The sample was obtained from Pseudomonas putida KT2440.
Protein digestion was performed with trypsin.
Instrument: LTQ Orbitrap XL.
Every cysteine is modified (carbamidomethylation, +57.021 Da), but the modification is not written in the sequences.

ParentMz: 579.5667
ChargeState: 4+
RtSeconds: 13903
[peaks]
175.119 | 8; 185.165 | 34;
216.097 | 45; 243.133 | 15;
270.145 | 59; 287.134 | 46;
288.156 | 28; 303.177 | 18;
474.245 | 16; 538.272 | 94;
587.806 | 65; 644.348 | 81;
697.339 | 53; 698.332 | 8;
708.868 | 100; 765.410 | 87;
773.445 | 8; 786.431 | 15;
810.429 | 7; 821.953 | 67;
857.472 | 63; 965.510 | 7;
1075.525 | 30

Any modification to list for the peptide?
No modification to report.

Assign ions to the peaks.
175.119 y1, 303.177 y2, 697.339 y6, 810.429 y7, 474.245 y8^2+, 1075.525 y10, 538.272 y10^2+, 587.806 y11^2+, 644.348 y12^2+, 708.868 y13^2+, 765.410 y14^2+, 821.953 y15^2+, 857.472 y16^2+, 288.156 b3, 786.431 b8, 270.145 b3-H2O, 216.097 int. SQ, 243.133 int. LE, 287.134 int. SQA

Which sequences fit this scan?
SSLVSQALLELVGAHLGHAEQR (0.99)

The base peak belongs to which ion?
m/z 708.868 is labelled y13^2+, which refers to the last 13 residues (ELVGAHLGHAEQR), charge 2+.

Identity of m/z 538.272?
The peak at m/z 538.272 is the ion y10^2+, which here means the last 10 residues (GAHLGHAEQR), charge 2+.